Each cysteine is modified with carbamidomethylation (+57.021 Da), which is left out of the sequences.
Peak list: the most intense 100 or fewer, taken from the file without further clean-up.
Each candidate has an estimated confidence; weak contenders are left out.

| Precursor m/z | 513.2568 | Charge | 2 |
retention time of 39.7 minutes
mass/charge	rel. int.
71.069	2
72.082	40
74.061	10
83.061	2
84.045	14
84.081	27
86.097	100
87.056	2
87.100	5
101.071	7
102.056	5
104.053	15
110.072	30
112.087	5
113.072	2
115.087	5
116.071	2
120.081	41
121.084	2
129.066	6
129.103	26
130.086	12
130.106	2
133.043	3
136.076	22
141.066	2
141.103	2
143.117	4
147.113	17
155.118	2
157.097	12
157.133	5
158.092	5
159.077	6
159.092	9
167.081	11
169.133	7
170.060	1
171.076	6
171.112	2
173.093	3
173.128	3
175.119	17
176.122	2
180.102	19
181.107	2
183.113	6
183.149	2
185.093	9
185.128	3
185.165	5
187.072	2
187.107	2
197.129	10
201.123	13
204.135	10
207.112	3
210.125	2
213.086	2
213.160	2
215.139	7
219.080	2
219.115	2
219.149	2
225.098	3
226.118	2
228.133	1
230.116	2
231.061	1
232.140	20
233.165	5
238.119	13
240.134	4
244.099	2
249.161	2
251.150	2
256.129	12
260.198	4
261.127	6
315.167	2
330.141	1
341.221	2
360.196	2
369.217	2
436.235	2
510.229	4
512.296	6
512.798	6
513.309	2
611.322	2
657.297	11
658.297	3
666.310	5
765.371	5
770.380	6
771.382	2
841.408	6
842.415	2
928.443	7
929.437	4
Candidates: {"PSAIFYDGR": "99%"}
Modifications: none
Formula: C47H68N12O14
Theoretical neutral mass: 1024.4978 Da
Mass error: +1.2 ppm
Bonds covered: 7 of 8
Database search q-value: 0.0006
Organism: Phaeocystis antarctica
Precursor neutral mass: 1024.499 Da
Order taken from the database: Y6-D7
Identified fragments: 86.097 -> imm L/I | 120.081 -> imm F | 136.076 -> imm Y | 232.140 -> y2 | 175.119 -> y1 | 238.119 -> b3-H2O | 157.097 -> a2 | 256.129 -> b3 | 657.297 -> y5 | 167.081 -> b2-H2O | 185.093 -> b2 | 928.443 -> y8 | 770.380 -> y6 | 841.408 -> y7 | 159.077 -> int. SA | 157.133 -> int. AI-CO | 87.100 -> imm L/I 13C | 112.087 -> imm R-NH3 | 158.092 -> y1-NH3 | 510.229 -> y4 | 658.297 -> y5 13C | 185.128 -> int. AI | 771.382 -> y6 13C | 141.066 -> int. SA-H2O | 842.415 -> y7 13C | 369.217 -> b4 | 176.122 -> y1 13C | 121.084 -> imm F 13C | 330.141 -> y3-NH3 | 228.133 -> a3

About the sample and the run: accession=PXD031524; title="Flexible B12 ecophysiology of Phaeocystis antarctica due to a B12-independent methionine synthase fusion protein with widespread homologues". The analysed material came from Phaeocystis antarctica. Digestion of the proteins employed trypsin. The data come from Q Exactive.